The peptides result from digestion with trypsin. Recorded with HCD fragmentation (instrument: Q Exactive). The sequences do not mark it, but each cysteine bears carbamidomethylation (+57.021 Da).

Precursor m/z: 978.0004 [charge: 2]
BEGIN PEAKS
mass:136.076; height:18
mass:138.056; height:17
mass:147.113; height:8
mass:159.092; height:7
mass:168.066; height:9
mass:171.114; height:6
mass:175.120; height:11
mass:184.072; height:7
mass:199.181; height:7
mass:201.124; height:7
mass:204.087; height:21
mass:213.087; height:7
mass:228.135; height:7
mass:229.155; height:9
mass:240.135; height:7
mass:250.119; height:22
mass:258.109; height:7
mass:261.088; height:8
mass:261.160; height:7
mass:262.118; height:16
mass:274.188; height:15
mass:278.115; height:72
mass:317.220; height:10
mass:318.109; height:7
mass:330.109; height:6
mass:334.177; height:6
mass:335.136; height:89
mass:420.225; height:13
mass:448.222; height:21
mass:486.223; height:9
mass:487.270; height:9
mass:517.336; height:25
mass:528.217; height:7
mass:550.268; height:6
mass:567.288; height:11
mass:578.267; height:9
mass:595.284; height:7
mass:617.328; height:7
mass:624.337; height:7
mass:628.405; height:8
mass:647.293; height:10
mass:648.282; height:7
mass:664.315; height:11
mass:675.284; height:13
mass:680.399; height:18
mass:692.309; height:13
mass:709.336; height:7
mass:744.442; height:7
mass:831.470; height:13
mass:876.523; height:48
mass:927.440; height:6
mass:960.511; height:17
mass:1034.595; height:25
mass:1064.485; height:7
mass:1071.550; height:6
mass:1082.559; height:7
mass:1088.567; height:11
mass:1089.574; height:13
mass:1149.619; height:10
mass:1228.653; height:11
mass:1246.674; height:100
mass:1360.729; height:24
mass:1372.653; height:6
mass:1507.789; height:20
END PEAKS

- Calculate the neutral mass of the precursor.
  Applying (m/z − 1.00728) × 2 yields 1953.986 Da.

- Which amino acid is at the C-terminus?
  Lysine, symbol K.

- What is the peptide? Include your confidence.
    NYGLFNPDGTPVYSLGIK (prob. 99%)

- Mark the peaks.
  136.076: imm Y | 147.113: y(1) | 171.114: internal GL | 201.124: internal SL | 213.087: internal PD | 250.119: a(2) | 261.088: b(2)-NH3 | 261.160: internal LF | 262.118: internal FN | 278.115: b(2) | 317.220: y(3) | 318.109: b(3)-NH3 | 334.177: internal YGL | 335.136: b(3) | 420.225: a(4) | 448.222: b(4) | 517.336: y(5) | 578.267: b(5)-NH3 | 595.284: b(5) | 617.328: internal PVYSLG | 680.399: y(6) | 692.309: b(6)-NH3 | 709.336: b(6) | 876.523: y(8) | 1034.595: y(10) | 1149.619: y(11) | 1228.653: y(12)-H2O | 1246.674: y(12) | 1360.729: y(13) | 1507.789: y(14)

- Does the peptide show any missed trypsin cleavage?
  The peptide contains none.

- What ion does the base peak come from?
  The peak at m/z 1246.674 comes from y(12), that is, the last 12 residues (PDGTPVYSLGIK), charge 1+.